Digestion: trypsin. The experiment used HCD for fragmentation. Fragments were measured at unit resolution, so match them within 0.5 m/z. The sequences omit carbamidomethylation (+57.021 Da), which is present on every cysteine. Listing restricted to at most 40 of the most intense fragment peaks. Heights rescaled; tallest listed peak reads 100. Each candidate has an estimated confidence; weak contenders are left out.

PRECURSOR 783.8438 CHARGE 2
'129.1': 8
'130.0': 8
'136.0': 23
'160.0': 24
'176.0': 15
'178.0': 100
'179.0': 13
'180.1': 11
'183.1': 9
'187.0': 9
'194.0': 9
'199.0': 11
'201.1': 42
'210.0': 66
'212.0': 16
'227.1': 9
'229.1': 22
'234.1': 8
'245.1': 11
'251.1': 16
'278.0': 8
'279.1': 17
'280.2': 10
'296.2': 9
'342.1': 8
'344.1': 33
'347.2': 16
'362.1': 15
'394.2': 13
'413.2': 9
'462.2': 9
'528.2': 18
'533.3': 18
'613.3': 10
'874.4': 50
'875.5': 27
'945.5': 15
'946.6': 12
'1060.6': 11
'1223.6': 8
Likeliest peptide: VEDYDAPEDADLSK (prob. 0.99)
Modified residues: none
Molecular formula: C66H99N15O29
Matched intensity: 39%
Bond coverage: 9 of 13
Marked peaks: 874.4 (y8), 201.1 (a2), 344.1 (b3), 875.5 (y8 M+1), 136.0 (immonium Y), 229.1 (b2), 533.3 (y5), 347.2 (y3), 945.5 (y9), 1060.6 (y10), 462.2 (y4), 234.1 (y2), 129.1 (y1-H2O), 1223.6 (y11)